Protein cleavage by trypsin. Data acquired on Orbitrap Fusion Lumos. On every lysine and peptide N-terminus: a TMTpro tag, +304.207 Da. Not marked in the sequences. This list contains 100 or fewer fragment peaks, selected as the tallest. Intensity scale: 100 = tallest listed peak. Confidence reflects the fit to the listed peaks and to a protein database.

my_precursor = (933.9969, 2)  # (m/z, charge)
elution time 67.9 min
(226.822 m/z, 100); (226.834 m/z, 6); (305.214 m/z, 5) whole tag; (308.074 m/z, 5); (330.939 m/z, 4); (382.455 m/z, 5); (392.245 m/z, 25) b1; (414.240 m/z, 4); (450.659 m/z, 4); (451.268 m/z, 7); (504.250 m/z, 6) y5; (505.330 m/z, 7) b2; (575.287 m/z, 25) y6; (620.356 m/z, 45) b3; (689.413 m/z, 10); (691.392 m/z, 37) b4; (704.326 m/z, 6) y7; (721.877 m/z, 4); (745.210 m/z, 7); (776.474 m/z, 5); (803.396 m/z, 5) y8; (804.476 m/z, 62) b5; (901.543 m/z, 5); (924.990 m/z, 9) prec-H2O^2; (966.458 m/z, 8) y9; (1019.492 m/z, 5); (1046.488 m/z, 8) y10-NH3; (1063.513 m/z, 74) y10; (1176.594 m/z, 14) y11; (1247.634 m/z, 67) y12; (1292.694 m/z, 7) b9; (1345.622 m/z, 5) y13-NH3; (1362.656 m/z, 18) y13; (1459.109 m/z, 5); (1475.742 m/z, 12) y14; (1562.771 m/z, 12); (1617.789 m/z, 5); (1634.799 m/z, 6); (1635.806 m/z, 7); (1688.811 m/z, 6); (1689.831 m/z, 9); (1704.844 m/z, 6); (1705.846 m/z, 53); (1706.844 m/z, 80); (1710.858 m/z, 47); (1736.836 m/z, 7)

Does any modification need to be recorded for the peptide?
No, there is none to report.

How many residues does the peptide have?
Residues: 15.

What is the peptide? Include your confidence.
SIDALPYVEAGSNAR [0.99]

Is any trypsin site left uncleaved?
Zero missed sites.